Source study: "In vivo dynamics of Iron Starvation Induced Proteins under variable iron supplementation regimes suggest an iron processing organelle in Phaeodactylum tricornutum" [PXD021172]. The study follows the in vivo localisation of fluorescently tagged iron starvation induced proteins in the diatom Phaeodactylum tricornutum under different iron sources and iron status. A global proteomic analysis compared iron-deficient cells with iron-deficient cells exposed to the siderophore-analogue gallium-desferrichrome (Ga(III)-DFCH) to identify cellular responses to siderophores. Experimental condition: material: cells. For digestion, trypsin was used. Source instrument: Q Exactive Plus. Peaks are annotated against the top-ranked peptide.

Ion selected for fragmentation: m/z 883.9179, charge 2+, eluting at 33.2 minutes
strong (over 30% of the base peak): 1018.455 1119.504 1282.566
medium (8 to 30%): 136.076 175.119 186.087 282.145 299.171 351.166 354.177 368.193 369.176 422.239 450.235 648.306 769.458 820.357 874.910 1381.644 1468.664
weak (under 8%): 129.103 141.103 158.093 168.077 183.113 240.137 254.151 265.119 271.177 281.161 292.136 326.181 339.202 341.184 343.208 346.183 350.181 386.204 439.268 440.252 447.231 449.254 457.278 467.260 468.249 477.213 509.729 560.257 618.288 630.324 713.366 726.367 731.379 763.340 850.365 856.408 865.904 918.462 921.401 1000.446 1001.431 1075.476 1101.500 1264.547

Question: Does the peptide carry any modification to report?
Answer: No, none to report.

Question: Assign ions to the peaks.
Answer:
| m/z | ion |
|---|---|
| 175.119 | y1 +R |
| 346.183 | y3 +GN |
| 447.231 | y4 +T |
| 648.306 | y6 +SN |
| 763.340 | y7 +D |
| 850.365 | y8 +S |
| 921.401 | y9 +A |
| 1018.455 | y10 +P |
| 509.729 | y10^2 |
| 1119.504 | y11 +T |
| 560.257 | y11^2 |
| 1282.566 | y12 +Y |
| 1381.644 | y13 +V |
| 1468.664 | y14 +S |
| 186.087 | b2 +QG |
| 299.171 | b3 +L |
| 386.204 | b4 +S |
| 1000.446 | y10-H2O |
| 1001.431 | y10-NH3 |
| 1264.547 | y12-H2O |
| 168.077 | b2-H2O |
| 281.161 | b3-H2O |
| 282.145 | b3-NH3 |
| 368.193 | b4-H2O |
| 369.176 | b4-NH3 |
| 467.260 | b5-H2O |
| 468.249 | b5-NH3 |
| 630.324 | b6-H2O |
| 731.379 | b7-H2O |
| 158.093 | a2 |
| 271.177 | a3 |
| 874.910 | precursor-H2O^2 |
| 265.119 | internal-YT |
| 136.076 | immonium Y |

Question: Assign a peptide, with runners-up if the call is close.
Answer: QGLSVYTPASDSNTGNR [almost certain]

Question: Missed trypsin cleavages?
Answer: None.

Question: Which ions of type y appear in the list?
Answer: y1, y3, y4, y6, y7, y8, y9, y10, y11, y12, y13 and y14.